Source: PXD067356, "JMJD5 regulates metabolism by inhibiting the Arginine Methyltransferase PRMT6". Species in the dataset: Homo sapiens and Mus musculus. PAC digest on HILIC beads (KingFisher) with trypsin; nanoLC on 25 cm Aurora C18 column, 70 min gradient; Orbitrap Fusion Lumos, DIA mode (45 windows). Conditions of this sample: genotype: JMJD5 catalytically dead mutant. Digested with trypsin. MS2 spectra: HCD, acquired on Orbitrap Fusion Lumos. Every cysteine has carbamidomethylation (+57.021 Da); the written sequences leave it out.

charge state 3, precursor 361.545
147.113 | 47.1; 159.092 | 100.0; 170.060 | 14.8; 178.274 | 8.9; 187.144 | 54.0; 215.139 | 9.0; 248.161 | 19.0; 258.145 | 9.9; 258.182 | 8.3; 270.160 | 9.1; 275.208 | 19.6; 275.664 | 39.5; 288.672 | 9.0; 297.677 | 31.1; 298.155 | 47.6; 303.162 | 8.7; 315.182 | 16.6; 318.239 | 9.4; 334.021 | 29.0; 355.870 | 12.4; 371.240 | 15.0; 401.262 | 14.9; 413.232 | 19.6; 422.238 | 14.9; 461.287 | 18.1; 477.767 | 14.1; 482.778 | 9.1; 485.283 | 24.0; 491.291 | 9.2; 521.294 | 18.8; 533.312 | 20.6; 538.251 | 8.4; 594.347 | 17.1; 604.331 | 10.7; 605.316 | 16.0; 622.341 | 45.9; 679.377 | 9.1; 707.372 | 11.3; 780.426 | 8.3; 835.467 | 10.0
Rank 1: TLRNHWKK - 99%
Mods: none | Formula: C49H79N17O11 | Calculated monoisotopic mass: 1081.6145 Da | Bond coverage: 7 of 7 | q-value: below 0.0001 | Observed mass: 1081.613 Da | Order not fixed by the main ion series: none
Annotation: {"147.113": "y1", "159.092": "Imm-W", "187.144": "a2", "215.139": "b2", "258.182": "y2-NH3", "275.208": "y2", "303.162": "b5-NH3++", "315.182": "internal-WK", "355.870": "prec-NH3+++", "371.240": "b3", "461.287": "y3", "482.778": "y7-NH3++", "485.283": "b4", "491.291": "y7++", "521.294": "internal-LRNH", "594.347": "a5", "604.331": "b5-H2O", "605.316": "b5-NH3", "622.341": "b5"}